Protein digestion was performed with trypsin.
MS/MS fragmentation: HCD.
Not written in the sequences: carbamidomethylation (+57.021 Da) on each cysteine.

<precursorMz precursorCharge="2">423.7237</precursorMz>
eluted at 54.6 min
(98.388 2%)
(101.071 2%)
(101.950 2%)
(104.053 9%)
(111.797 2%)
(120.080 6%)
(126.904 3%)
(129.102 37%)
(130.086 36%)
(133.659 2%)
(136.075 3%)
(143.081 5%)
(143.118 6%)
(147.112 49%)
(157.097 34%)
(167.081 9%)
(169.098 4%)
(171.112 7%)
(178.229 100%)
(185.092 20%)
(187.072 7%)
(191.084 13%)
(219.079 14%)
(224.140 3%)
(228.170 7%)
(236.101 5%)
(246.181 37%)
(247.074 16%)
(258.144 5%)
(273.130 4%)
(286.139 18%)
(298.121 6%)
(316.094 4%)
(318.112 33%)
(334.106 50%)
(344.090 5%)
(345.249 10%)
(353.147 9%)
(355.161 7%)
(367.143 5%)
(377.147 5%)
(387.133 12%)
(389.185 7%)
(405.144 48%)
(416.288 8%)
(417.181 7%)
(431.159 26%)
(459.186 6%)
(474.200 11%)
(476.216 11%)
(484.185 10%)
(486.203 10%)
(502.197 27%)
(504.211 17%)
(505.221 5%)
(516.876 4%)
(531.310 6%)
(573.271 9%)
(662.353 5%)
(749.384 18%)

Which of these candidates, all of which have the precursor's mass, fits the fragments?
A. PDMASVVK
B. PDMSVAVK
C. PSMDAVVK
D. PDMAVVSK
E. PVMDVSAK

C.

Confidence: very strong, 99%
Ion assignments: 104.05 is imm. M; 129.10 is y1-H2O; 130.09 is y1-NH3; 147.11 is y1; 157.10 is a2; 167.08 is b2-H2O; 185.09 is b2; 228.17 is y2-H2O; 246.18 is y2; 286.14 is int(DAV); 298.12 is b3-H2O; 316.09 is int(SMD-H2O); 318.11 is int(MDA); 334.11 is int(SMD); 345.25 is y3; 405.14 is int(SMDA); 416.29 is y4; 417.18 is int(MDAV); 431.16 is b4; 474.20 is a5; 484.19 is b5-H2O; 502.20 is b5; 531.31 is y5; 662.35 is y6; 749.38 is y7